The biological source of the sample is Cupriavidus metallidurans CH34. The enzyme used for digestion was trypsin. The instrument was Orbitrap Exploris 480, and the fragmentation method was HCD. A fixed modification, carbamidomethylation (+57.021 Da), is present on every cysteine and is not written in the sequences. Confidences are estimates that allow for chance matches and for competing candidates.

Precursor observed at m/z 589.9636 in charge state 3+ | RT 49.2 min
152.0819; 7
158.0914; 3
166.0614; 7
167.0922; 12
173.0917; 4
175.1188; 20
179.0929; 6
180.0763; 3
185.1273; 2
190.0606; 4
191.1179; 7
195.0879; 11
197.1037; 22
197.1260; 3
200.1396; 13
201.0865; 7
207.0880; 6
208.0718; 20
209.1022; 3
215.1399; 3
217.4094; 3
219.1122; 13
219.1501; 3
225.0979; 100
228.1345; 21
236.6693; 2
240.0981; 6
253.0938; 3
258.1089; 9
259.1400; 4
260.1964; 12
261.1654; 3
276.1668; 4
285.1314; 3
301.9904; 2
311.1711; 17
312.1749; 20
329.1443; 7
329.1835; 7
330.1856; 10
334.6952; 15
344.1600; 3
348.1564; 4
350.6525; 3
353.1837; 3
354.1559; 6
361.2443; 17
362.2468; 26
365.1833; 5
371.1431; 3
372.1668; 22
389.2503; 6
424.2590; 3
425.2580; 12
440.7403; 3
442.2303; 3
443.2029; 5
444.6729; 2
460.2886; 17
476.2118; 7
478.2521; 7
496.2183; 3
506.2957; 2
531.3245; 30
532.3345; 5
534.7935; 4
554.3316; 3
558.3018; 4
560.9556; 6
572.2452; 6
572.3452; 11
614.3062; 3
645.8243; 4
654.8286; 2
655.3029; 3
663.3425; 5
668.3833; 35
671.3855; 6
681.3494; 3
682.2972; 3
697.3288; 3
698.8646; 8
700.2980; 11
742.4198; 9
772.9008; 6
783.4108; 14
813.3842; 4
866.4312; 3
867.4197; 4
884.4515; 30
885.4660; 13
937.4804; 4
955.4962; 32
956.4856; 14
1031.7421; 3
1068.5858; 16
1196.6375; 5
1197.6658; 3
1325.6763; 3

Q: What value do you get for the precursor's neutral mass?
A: It comes to 1766.869 Da, via (m/z − 1.00728) × 3.

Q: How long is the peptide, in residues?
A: Number of residues: 16.

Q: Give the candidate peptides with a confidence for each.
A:
1) SHFAEQLATDHAALTR, high

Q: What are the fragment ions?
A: 158.0914 y1-17, 173.0917 AT internal, 175.1188 y1, 185.1273 LA internal, 191.1179 FA-28 internal, 197.1037 a2, 201.0865 AE internal, 207.0880 b2-18, 209.1022 HA internal, 215.1399 LT internal, 219.1122 FA internal, 225.0979 b2, 240.0981 EQ-18 internal, 253.0938 DH internal, 258.1089 EQ internal, 259.1400 y2-17, 276.1668 y2, 329.1443 AEQ internal, 334.6952 y6^2+, 348.1564 FAE internal, 350.6525 b6^2+, 354.1559 b3-18, 372.1668 b3, 389.2503 y3, 442.2303 AEQL internal, 443.2029 b4, 460.2886 y4, 476.2118 FAEQ internal, 478.2521 y9^2+, 531.3245 y5, 534.7935 y10^2+, 560.9556 y15^3+, 572.2452 b5, 654.8286 y12-17^2+, 663.3425 y12^2+, 668.3833 y6, 682.2972 b6-18, 698.8646 y13^2+, 700.2980 b6, 783.4108 y7, 813.3842 b7, 884.4515 y8, 937.4804 y9-18, 955.4962 y9, 1068.5858 y10, 1196.6375 y11, 1325.6763 y12